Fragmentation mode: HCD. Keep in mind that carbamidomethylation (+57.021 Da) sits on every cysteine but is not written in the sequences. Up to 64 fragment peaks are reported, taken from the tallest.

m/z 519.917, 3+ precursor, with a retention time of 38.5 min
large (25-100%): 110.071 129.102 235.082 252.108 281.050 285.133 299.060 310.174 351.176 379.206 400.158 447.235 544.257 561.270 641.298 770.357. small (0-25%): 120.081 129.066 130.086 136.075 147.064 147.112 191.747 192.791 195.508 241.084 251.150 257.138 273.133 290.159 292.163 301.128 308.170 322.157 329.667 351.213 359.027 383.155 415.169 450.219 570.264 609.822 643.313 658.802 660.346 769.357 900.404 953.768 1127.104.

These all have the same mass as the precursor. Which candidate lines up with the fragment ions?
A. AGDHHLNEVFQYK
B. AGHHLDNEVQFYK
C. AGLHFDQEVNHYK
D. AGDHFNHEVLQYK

The answer is AGLHFDQEVNHYK, option C. Ion types: b and y; matched: 3 for A, 3 for B, 10 for C and 3 for D.

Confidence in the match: firm, 99%
Marked peaks:
110.071 Imm-H
120.081 Imm-F
129.066 b2
129.102 y1-H2O
130.086 y1-NH3
136.075 Imm-Y
147.112 y1
251.150 int(LH)
252.108 int(NH)
257.138 int(HF-CO)
273.133 int(HY-CO)
285.133 int(HF)
292.163 y2-H2O
301.128 int(HY)
308.170 int(GLH)
310.174 y2
322.157 y5-NH3²⁺
351.176 int(VNH)
351.213 a4
379.206 b4
400.158 int(HFD)
415.169 int(NHY)
447.235 y3
450.219 y7-H2O²⁺
544.257 y4-NH3
561.270 y4
641.298 b6
643.313 y5-NH3
658.802 y10²⁺
660.346 y5
769.357 b7
900.404 y7-NH3